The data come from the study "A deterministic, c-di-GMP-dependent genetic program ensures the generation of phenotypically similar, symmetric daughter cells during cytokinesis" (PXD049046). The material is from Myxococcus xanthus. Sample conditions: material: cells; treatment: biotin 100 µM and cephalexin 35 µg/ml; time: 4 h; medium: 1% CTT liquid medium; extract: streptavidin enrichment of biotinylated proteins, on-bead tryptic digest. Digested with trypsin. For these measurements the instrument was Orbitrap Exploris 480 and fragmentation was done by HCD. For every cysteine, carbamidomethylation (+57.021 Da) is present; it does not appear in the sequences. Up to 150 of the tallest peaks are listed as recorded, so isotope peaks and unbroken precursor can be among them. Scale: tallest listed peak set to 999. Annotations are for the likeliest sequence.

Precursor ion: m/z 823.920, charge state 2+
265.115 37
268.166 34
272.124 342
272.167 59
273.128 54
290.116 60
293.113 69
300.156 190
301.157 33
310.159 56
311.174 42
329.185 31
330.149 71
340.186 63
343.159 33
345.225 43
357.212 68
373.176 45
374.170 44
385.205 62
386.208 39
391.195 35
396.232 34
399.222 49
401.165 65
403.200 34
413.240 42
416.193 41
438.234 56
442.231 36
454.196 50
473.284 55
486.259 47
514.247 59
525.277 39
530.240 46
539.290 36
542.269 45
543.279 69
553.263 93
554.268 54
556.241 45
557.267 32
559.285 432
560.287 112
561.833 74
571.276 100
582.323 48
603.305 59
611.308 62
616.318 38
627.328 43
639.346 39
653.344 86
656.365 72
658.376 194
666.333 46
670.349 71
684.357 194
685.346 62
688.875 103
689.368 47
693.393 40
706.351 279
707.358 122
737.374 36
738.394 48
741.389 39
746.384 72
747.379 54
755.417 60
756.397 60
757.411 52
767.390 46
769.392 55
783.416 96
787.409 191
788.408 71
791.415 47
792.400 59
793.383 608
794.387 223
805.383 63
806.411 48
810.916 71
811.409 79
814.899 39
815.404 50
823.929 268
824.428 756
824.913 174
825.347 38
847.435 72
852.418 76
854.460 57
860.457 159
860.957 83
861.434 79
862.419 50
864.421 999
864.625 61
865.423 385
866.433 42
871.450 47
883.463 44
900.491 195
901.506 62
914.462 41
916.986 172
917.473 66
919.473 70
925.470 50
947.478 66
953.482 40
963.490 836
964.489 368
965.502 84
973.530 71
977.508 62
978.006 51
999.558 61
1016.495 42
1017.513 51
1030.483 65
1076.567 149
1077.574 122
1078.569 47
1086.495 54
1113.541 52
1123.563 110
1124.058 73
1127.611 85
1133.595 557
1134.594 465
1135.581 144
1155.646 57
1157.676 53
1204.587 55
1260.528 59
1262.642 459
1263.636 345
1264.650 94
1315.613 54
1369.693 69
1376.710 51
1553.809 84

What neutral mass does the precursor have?
It is 1645.825 Da, since (m/z − 1.00728) × 2 gives that value.

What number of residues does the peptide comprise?
16 amino acid residues.

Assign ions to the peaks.
272.124 b3, 273.128 b3+i, 300.156 internal IEG, 301.157 internal IEG+i, 357.212 a4, 374.170 y3-NH3, 385.205 b4, 391.195 y3, 399.222 internal VIEG, 403.200 internal ASFP, 413.240 internal IEGL, 486.259 a5, 514.247 b5, 543.279 a6, 553.263 b6-H2O, 554.268 b6-H2O+i, 559.285 y5, 560.287 y5+i, 571.276 b6, 656.365 a7, 684.357 b7, 706.351 y6, 707.358 y6+i, 783.416 b8, 793.383 y7, 794.387 y7+i, 815.404 precursor-NH3^2, 854.460 b9, 864.421 y8, 865.423 y8+i, 866.433 y8+2i, 963.490 y9, 964.489 y9+i, 1076.567 y10, 1077.574 y10+i, 1078.569 y10+2i, 1133.595 y11, 1134.594 y11+i, 1262.642 y12, 1263.636 y12+i, 1264.650 y12+2i

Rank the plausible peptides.
GDVIEGLVASFPASER - 99%

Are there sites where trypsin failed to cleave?
Zero missed sites.